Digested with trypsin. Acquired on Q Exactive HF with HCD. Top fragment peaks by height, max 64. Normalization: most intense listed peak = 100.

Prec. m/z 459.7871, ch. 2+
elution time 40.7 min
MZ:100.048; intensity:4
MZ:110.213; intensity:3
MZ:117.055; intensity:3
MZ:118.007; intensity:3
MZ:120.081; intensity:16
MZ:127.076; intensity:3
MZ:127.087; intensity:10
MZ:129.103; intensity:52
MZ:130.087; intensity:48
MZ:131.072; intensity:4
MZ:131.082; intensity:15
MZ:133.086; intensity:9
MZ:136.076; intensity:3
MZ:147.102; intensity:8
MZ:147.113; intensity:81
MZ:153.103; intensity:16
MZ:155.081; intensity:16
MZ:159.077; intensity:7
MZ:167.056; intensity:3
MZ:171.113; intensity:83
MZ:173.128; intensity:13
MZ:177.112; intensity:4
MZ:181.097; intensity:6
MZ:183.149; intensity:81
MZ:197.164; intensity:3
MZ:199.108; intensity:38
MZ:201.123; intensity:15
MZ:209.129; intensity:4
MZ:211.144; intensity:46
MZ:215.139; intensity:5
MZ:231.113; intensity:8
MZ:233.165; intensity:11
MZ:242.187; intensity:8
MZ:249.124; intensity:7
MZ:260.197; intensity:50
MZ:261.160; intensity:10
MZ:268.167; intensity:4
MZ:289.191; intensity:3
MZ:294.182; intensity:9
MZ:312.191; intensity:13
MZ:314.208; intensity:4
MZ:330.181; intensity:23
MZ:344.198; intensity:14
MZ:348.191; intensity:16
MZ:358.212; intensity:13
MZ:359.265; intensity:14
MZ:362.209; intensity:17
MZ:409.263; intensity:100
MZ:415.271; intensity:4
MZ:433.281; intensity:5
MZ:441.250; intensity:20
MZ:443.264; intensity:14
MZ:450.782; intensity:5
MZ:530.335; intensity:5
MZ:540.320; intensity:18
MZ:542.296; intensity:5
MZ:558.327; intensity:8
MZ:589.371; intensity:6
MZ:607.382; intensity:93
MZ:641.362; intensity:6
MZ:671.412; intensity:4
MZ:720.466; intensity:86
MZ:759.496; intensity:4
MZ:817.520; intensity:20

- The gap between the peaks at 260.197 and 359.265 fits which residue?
  The interval measures 99.068 and matches valine (V), residue mass 99.068.

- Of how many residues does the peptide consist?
  Its length is 8 residues.

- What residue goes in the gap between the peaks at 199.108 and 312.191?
  A difference of 113.083 is observed; it matches leucine or isoleucine (L/I), residue mass 113.084.

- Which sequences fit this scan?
  TPLFTVLK
Probability: 99%

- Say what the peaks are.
  147.113,y1+
260.197,y2+
359.265,y3+
607.382,y5+
720.466,y6+
817.520,y7+
409.263,y7++
199.108,b2+
312.191,b3+
129.103,y1-H2O+
130.087,y1-NH3+
242.187,y2-H2O+
589.371,y5-H2O+
181.097,b2-H2O+
294.182,b3-H2O+
441.250,b4-H2O+
542.296,b5-H2O+
641.362,b6-H2O+
171.113,a2+
450.782,parent-H2O++
173.128,internal TV-CO
183.149,internal PL-CO
201.123,internal TV
211.144,internal PL
231.113,internal FT-H2O
233.165,internal LF-CO
249.124,internal FT
261.160,internal LF
314.208,internal TVL
330.181,internal FTV-H2O
344.198,internal LFT-H2O
348.191,internal FTV
358.212,internal PLF
362.209,internal LFT
558.327,internal PLFTV
671.412,internal PLFTVL
120.081,Imm-F